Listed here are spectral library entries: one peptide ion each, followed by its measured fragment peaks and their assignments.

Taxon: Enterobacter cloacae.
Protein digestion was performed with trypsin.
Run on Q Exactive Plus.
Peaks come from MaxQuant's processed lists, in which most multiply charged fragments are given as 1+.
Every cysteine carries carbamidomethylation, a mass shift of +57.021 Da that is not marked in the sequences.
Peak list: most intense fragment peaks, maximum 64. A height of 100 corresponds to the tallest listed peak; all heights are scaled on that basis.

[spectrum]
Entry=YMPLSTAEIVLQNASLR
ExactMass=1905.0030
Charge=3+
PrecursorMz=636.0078
136.0759 [27] <Imm-Y> | 147.1122 [6] | 158.0923 [6] <y1-NH3+> | 159.0910 [6] | 169.0968 [6] | 171.0760 [6] <internal ST-H2O> | 171.1489 [6] | 175.1191 [26] <y1+> | 183.1493 [15] <internal PL-CO> | 185.1658 [10] |
189.0872 [16] <internal ST> | 197.0919 [5] | 197.1284 [8] | 199.1442 [6] | 201.1236 [6] <internal LS> | 211.1440 [11] <internal PL> | 215.1392 [8] | 217.0823 [12] | 219.1130 [60] | 229.1187 [5] |
240.1703 [9] | 242.1504 [11] <internal LQ> | 248.1605 [5] | 249.1599 [5] | 267.1162 [52] <a2+> | 288.2030 [7] <y2+> | 295.1117 [10] <b2+> | 298.1759 [8] <internal PLS> | 363.2017 [5] | 375.2359 [18] <y3+> |
381.2146 [7] | 446.2733 [21] <y4+> | 452.2514 [11] | 560.3160 [71] <y5+> | 574.3398 [6] | 581.2949 [15] | 583.2935 [8] | 599.3045 [48] <internal PLSTAE> | 670.3623 [11] <y6-H2O+> | 671.3511 [20] <y6-NH3+> |
676.3726 [5] | 688.3737 [93] <y6+> | 694.3881 [6] | 712.3887 [37] | 734.3347 [6] | 737.3644 [5] | 767.3775 [9] | 779.4241 [13] | 784.4395 [7] <y7-NH3+> | 801.4603 [100] <y7+> |
811.4555 [24] | 814.8929 [6] | 845.3978 [5] | 893.4117 [16] <b8+> | 900.5286 [55] <y8+> | 942.4878 [9] | 1006.4914 [11] <b9+> | 1013.6161 [18] <y9+> | 1055.5664 [7] | 1070.6826 [8] |
1142.6620 [15] <y10+> | 1213.6937 [5] <y11+> | 1401.7684 [14] <y13+> | 1645.8120 [10]
How sure: 99%

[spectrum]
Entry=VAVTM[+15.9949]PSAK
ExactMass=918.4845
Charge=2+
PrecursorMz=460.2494
70.0658 [3] <Imm-P> | 70.6599 [3] | 72.0817 [100] <Imm-V> | 74.0610 [1] <Imm-T> | 84.0816 [5] <Imm-K-NH3> | 86.0973 [7] | 87.0562 [2] | 88.0401 [4] | 101.0717 [3] | 110.0722 [2] |
120.0814 [4] | 127.0869 [1] | 129.1028 [7] <y1-H2O+> | 130.0872 [1] <y1-NH3+> | 133.0443 [1] | 141.0665 [2] | 143.1183 [48] <a2+> | 147.1136 [3] <y1+> | 158.0925 [6] | 167.0562 [2] |
171.1133 [44] <b2+> | 173.1297 [2] | 175.1198 [8] | 186.0874 [5] | 201.1240 [5] <y2-NH3+> | 214.0548 [1] | 218.1507 [2] <y2+> | 225.0444 [2] | 225.1620 [2] | 238.1188 [1] |
239.0955 [2] | 249.0927 [2] <internal TM[+15.9949]> | 270.1798 [2] <b3+> | 274.1896 [2] | 290.1464 [1] | 305.1825 [1] <y3+> | 330.1489 [2] | 366.1921 [1] <y7-H2O++> | 384.2241 [3] <y4-H2O+> | 401.7115 [2] <y8-H2O++> |
402.2356 [35] <y4+> | 485.2732 [4] <y5-CH4SO+> | 546.3010 [1] | 549.2712 [8] <y5+> | 572.2797 [1] | 586.3222 [13] <y6-CH4SO+> | 589.3116 [2] | 631.3463 [1] | 633.2897 [1] <y6-NH3+> | 650.3199 [37] <y6+> |
685.3911 [25] <y7-CH4SO+> | 693.3745 [3] | 719.3536 [1] | 731.3804 [2] <y7-H2O+> | 732.3707 [1] | 736.3761 [2] | 749.3886 [37] <y7+> | 756.4258 [16] <y8-CH4SO+> | 817.3981 [1] | 820.4260 [19] <y8+>
How sure: 99%